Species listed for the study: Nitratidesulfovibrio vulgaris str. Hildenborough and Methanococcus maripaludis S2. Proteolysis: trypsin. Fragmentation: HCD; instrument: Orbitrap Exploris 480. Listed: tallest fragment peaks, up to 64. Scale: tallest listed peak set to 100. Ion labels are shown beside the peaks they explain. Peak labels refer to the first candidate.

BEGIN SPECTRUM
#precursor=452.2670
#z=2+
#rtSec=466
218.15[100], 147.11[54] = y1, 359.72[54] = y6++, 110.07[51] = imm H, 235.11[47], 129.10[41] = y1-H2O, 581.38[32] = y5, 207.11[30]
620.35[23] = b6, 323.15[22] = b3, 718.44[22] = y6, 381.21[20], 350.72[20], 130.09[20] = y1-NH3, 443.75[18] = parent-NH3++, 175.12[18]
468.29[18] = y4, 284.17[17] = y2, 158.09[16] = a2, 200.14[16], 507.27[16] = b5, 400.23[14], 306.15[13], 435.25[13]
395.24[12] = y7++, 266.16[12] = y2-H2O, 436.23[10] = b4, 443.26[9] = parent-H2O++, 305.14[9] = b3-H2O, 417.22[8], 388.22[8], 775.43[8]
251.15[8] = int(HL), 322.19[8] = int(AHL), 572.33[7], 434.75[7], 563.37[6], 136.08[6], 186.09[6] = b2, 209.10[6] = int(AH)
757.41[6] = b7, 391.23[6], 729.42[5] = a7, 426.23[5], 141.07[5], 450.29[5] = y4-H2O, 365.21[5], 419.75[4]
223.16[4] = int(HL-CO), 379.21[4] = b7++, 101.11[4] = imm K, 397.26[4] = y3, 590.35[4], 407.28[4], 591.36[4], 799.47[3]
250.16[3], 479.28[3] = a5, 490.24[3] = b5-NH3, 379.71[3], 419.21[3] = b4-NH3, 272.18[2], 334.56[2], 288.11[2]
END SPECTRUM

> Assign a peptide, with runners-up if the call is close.
NAHLALHK (confident, 99%)

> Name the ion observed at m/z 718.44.
The ion y6 accounts for m/z 718.44: the last 6 residues (HLALHK), charge 1+.

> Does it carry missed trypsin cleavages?
No, none.

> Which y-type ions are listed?
y1, y2, y3, y4, y5, y6 and y7.